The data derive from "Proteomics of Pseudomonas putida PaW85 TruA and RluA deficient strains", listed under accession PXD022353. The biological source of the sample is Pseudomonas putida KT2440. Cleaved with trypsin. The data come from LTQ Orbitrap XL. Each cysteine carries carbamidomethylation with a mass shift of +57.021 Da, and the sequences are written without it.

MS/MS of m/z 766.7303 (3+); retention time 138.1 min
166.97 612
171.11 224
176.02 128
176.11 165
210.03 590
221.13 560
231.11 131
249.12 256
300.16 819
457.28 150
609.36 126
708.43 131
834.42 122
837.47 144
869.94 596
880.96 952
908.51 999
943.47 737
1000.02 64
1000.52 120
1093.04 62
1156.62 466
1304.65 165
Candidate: LGELFAEAVQHKGDASQAALDK
Est. probability: 0.90
Modified residues: none
Mass error: +1.7 ppm
Share of listed intensity explained: 33%
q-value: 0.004
Protein's organism: Pseudomonas putida
Assigned peaks: 171.11 [b2] | 300.16 [b3] | 834.42 [y16²⁺] | 869.94 [y17²⁺] | 943.47 [y18²⁺] | 1000.02 [y19²⁺] | 1000.52 [y19²⁺ 13C] | 1093.04 [y21²⁺]